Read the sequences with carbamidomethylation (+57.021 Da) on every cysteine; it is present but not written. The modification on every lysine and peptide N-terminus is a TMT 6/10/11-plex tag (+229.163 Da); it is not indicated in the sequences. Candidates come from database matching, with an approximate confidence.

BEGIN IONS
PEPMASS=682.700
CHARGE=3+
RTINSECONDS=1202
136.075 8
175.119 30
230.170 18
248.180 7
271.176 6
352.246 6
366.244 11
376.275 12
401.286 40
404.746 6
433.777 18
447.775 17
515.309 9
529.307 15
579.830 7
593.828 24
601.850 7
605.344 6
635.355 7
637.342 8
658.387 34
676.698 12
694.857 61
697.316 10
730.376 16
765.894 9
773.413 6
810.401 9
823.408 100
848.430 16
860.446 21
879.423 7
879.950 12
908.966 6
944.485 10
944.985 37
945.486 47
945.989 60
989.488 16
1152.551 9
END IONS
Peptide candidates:
1) KGSYYESDAADLIR	high
Elemental formula: C85[13C]8H146N20[15N]2O29 | Calculated mass: 2045.0835 Da | Intensity explained: 62% | Bond coverage: 11 of 13 | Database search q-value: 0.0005 | Organism: Chaetomium thermophilum | Neutral mass: 2045.078 Da | Residues the ladder does not order: K1-S3
Peak labels: 175.119 [y1], 401.286 [y3], 658.387 [y6], 773.413 [y7], 860.446 [y8], 989.488 [y9], 1152.551 [y10], 366.244 [b3++], 447.775 [b4++], 529.307 [b5++], 593.828 [b6++], 637.342 [b7++], 694.857 [b8++], 730.376 [b9++], 765.894 [b10++], 823.408 [b11++], 879.950 [b12++], 271.176 [y2-NH3], 676.698 [precursor-H2O+++], 136.075 [imm(Y)], 230.170 [tag ion]

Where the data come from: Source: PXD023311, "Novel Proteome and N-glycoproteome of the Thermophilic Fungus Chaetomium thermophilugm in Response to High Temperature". The sample was sourced from Thermochaetoides thermophila. Experimental condition: strain: CGMCC 3.17990; material: mycelium; medium: CCM medium; time: 3 days growth; temperature: 30, 50 and 55 °C mixed in one TMT set; fraction: 16. Enzyme used for proteolysis: trypsin. Spectra were recorded on Q Exactive Plus using HCD fragmentation.